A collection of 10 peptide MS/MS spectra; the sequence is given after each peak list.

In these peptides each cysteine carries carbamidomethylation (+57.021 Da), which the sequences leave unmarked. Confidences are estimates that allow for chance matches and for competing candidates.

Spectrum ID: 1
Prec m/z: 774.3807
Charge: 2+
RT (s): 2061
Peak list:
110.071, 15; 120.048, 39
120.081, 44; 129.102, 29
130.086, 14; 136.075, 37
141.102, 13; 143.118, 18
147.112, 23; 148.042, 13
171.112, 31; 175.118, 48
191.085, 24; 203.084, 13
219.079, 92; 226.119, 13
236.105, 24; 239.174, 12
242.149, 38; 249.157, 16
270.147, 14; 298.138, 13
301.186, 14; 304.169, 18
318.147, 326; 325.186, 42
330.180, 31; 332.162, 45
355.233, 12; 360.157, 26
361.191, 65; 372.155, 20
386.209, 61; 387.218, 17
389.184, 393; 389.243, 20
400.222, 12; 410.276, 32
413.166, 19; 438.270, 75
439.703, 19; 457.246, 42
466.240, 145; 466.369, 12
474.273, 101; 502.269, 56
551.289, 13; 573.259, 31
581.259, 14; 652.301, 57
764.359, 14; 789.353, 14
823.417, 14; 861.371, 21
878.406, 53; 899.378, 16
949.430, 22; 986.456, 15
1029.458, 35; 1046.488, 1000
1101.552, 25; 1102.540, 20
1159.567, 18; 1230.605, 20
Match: GLM(+15.99)AIPAPEADYQR, probability 0.99
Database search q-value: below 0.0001
Matched peaks: 136.075 = immonium Y, 143.118 = a2, 171.112 = b2, 175.118 = y1, 191.085 = internal M(+15.99)A-CO, 219.079 = internal M(+15.99)A, 298.138 = internal APE, 318.147 = b3, 325.186 = b4-CH4SO, 332.162 = internal LM(+15.99)A, 361.191 = a4, 389.184 = b4, 413.166 = internal PEAD, 438.270 = b5-CH4SO, 439.703 = y7^2+, 466.240 = y3, 474.273 = a5, 502.269 = b5, 581.259 = y4, 652.301 = y5, 861.371 = y7-NH3, 878.406 = y7, 949.430 = y8, 1029.458 = y9-NH3, 1046.488 = y9, 1159.567 = y10, 1230.605 = y11

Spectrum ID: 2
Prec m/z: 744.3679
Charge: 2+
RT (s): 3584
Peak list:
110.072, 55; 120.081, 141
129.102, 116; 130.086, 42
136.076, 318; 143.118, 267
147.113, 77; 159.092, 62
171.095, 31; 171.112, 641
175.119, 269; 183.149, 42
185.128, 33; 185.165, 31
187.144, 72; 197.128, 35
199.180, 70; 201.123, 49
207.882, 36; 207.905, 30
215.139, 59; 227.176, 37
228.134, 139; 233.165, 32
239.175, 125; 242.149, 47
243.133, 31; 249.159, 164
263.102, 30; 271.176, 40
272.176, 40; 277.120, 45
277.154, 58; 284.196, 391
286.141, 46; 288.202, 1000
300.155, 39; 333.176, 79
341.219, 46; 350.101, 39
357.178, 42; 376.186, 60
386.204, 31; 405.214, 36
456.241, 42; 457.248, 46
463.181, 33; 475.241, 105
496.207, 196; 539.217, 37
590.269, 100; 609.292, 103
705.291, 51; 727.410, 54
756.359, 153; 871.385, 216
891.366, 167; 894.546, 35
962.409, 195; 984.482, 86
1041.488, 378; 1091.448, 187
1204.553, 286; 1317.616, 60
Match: GLLLEAWDDNWR, probability 0.99
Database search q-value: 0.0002
Matched peaks: 143.118 = a2, 159.092 = immonium W, 171.112 = b2, 175.119 = y1, 284.196 = b3, 475.241 = y3, 590.269 = y4, 705.291 = y5, 891.366 = y6, 962.409 = y7, 1091.448 = y8, 1204.553 = y9, 1317.616 = y10

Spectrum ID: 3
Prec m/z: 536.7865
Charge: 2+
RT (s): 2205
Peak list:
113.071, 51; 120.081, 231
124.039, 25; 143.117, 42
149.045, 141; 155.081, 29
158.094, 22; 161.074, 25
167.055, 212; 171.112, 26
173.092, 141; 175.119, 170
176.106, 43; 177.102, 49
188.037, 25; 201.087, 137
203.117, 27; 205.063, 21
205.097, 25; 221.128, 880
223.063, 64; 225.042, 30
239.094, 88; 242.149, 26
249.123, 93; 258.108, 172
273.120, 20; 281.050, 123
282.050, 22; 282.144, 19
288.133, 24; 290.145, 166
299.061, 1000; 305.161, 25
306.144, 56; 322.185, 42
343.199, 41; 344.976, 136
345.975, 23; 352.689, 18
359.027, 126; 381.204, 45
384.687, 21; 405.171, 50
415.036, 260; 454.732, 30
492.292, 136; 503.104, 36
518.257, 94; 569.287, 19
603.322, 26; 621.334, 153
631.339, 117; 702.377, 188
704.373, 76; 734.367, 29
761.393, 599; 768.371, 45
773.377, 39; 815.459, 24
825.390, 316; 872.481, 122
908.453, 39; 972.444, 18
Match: AEGLALIDDR, probability 0.99
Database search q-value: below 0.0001
Matched peaks: 158.094 = y1-NH3, 173.092 = a2, 175.119 = y1, 201.087 = b2, 258.108 = b3, 273.120 = y2-NH3, 290.145 = y2, 405.171 = y3, 518.257 = y4, 631.339 = y5, 702.377 = y6, 815.459 = y7, 872.481 = y8

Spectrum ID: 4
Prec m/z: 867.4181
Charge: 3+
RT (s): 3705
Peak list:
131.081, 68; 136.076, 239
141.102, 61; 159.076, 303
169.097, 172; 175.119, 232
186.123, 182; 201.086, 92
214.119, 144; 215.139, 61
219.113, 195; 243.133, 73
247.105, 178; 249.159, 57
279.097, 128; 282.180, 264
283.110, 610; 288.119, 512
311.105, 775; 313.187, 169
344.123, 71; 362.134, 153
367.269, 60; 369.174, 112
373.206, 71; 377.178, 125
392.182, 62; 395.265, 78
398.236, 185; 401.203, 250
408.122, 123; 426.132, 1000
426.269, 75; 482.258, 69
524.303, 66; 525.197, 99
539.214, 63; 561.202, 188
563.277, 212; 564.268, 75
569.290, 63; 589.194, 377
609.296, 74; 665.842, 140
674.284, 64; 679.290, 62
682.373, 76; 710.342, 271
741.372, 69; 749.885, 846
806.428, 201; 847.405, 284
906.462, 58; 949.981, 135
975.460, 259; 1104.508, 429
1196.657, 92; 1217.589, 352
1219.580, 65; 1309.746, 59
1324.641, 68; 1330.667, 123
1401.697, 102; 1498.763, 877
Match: M(+15.99)YDYISAELPALIEQHFSVSDR, probability 0.99
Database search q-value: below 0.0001
Matched peaks: 131.081 = internal SA-CO, 136.076 = immonium Y, 141.102 = internal PA-CO, 159.076 = internal SA, 169.097 = internal PA, 175.119 = y1, 201.086 = internal AE, 215.139 = internal EL-CO, 243.133 = internal EL, 247.105 = b2-CH4SO, 279.097 = internal YD, 282.180 = internal LPA, 283.110 = a2, 288.119 = internal SAE, 311.105 = b2, 362.134 = b3-CH4SO, 377.178 = y3, 392.182 = internal DYI, 395.265 = internal LPAL, 401.203 = internal ISAE, 408.122 = b3-H2O, 426.132 = b3, 524.303 = internal PALIE, 525.197 = b4-CH4SO, 561.202 = a4, 563.277 = y5, 589.194 = b4, 609.296 = y10^2+, 665.842 = y11^2+, 710.342 = y6, 741.372 = y13-NH3^2+, 749.885 = y13^2+, 806.428 = y14^2+, 847.405 = y7, 906.462 = y16^2+, 949.981 = y17^2+, 975.460 = y8, 1104.508 = y9, 1217.589 = y10, 1330.667 = y11, 1401.697 = y12, 1498.763 = y13

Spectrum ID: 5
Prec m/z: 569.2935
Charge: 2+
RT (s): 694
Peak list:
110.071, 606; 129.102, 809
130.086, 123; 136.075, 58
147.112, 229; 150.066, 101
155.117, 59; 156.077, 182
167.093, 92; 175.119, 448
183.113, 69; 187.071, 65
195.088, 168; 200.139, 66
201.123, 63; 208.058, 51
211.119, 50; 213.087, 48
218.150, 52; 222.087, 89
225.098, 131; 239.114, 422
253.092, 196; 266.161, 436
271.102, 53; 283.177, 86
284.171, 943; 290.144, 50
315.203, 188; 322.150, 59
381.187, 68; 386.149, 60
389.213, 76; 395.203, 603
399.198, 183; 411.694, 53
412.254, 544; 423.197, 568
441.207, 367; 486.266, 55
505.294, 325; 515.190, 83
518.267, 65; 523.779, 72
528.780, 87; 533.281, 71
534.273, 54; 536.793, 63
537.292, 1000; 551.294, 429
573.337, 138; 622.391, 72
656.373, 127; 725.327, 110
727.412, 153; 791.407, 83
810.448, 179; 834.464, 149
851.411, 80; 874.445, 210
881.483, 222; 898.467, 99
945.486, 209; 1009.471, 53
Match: KAM(+15.99)AM(+15.99)ALVDR, probability 0.90
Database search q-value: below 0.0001
Matched peaks: 175.119 = y1, 183.113 = b2-NH3, 200.139 = b2, 283.177 = b3-CH4SO, 290.144 = y2, 389.213 = y3, 537.292 = prec-CH4SO^2+, 573.337 = y5, 656.373 = y6-CH4SO, 727.412 = y7-CH4SO, 791.407 = y7, 874.445 = y8-CH4SO, 945.486 = y9-CH4SO, 1009.471 = y9
Probably co-isolated: THM(+15.99)EPLPPAK/2 at m/z 568.79, with 147.112 = y1, 218.150 = y2, 239.114 = b2, 315.203 = y3, 386.149 = b3, 412.254 = y4, 515.190 = b4, 622.391 = y6, 725.327 = b6, 898.467 = y8

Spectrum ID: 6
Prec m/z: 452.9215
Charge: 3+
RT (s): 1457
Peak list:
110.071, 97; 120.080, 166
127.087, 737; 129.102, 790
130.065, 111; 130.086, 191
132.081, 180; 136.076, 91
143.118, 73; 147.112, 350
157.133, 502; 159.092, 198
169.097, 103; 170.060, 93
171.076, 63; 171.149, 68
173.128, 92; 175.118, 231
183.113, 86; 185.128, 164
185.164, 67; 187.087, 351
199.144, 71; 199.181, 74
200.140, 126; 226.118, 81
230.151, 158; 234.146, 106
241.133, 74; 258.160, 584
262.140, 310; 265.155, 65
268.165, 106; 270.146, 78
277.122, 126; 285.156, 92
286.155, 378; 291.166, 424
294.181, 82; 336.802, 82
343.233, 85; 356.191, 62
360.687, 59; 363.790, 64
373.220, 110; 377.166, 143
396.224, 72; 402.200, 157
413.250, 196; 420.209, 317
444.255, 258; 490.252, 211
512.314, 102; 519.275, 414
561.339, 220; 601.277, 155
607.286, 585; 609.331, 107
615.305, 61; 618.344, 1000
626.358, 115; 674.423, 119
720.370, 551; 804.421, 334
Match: KVNAVNLQLDDK, probability 0.90
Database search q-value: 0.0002
Matched peaks: 129.102 = y1-H2O, 130.086 = y1-NH3, 147.112 = y1, 262.140 = y2, 377.166 = y3, 396.224 = b4-NH3, 413.250 = b4, 490.252 = y4, 512.314 = b5, 601.277 = y5-NH3, 609.331 = b6-NH3, 626.358 = b6

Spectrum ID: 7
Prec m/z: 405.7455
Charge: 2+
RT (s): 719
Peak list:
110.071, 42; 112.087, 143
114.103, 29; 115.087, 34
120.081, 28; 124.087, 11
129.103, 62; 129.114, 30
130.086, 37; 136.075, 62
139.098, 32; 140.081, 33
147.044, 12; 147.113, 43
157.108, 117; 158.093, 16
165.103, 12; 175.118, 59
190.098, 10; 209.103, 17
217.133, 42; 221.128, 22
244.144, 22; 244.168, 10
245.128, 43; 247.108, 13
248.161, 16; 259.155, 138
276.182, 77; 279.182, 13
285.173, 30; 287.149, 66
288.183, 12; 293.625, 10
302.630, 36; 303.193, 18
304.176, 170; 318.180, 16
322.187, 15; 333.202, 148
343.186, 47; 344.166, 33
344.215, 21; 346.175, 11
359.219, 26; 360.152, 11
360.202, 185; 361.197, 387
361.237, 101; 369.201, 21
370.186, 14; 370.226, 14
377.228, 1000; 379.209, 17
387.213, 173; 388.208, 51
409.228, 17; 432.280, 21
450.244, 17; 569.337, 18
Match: AGLHALTK, probability 0.99
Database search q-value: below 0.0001
Matched peaks: 110.071 = immonium H, 129.103 = y1-H2O, 130.086 = y1-NH3, 147.113 = y1, 248.161 = y2, 285.173 = y5^2+, 322.187 = internal LHA, 333.202 = y6-NH3^2+, 344.215 = y3-NH3, 361.197 = b4-H2O, 370.226 = y7^2+, 379.209 = b4, 432.280 = y4, 450.244 = b5, 569.337 = y5

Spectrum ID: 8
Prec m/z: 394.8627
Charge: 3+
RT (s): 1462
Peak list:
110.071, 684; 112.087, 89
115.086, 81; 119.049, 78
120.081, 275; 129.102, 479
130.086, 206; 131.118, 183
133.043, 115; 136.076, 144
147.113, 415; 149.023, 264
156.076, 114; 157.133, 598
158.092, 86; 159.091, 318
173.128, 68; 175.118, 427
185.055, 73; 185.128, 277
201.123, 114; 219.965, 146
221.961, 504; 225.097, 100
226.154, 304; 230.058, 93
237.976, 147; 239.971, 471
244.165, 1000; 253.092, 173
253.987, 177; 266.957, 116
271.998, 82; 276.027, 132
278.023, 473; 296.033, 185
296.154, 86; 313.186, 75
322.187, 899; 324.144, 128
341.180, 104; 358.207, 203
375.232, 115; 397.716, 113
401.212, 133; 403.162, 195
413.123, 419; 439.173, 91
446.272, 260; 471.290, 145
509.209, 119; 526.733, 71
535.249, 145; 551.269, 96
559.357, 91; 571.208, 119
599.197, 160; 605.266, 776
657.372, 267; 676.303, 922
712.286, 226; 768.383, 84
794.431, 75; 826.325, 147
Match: LCDHWLNPK, probability 0.99
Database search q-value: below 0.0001
Matched peaks: 110.071 = immonium H, 129.102 = y1-H2O, 130.086 = y1-NH3, 133.043 = immonium C(cam), 147.113 = y1, 159.091 = immonium W, 226.154 = y2-H2O, 244.165 = y2, 341.180 = y3-NH3, 358.207 = y3, 397.716 = y6^2+, 413.123 = internal CDH, 439.173 = internal DHW, 471.290 = y4, 526.733 = y8-NH3^2+, 535.249 = y8^2+, 551.269 = internal HWLN, 599.197 = internal CDHW, 657.372 = y5, 712.286 = b5, 794.431 = y6

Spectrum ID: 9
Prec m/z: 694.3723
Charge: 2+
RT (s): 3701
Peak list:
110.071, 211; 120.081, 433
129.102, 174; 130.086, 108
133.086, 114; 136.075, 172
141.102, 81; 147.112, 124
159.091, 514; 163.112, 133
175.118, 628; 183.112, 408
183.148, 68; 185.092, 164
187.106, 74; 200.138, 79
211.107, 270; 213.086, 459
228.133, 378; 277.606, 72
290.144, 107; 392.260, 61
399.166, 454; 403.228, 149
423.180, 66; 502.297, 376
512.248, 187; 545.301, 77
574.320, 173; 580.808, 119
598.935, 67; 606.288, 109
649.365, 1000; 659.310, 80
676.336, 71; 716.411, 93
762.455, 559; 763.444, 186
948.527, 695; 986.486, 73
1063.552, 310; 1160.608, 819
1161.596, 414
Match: LNPDWLFVIDR, probability 0.99
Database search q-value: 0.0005
Matched peaks: 120.081 = immonium F, 159.091 = immonium W, 175.118 = y1, 185.092 = internal PD-CO, 200.138 = a2, 211.107 = b2-NH3, 213.086 = internal PD, 228.133 = b2, 290.144 = y2, 399.166 = internal PDW, 403.228 = y3, 502.297 = y4, 512.248 = internal PDWL, 580.808 = y9^2+, 649.365 = y5, 762.455 = y6, 948.527 = y7, 1063.552 = y8, 1160.608 = y9

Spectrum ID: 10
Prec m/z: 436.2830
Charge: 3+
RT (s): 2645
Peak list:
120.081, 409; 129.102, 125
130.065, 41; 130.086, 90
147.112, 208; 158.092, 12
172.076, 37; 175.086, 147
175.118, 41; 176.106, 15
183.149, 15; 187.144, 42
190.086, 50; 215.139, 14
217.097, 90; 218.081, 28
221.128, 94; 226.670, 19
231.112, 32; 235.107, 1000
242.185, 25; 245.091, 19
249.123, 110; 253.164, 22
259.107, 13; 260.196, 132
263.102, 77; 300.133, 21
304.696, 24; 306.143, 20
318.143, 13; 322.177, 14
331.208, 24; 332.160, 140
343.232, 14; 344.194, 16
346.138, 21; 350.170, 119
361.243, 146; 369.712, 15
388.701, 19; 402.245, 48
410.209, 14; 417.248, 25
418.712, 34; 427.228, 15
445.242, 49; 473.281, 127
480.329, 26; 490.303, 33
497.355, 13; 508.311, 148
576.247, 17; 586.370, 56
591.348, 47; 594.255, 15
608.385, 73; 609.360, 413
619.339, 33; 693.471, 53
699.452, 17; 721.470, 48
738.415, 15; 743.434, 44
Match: IRPLQLLAAGVR, probability 0.90
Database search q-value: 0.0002
Matched peaks: 158.092 = y1-NH3, 175.118 = y1, 253.164 = b2-NH3, 304.696 = b5^2+, 331.208 = y3, 361.243 = b6^2+, 402.245 = y4, 473.281 = y5, 480.329 = b4, 586.370 = y6, 608.385 = b5, 693.471 = a6, 699.452 = y7, 721.470 = b6

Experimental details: Proteins were proteolysed with trypsin. Acquisition details: instrument Q Exactive, fragmentation HCD.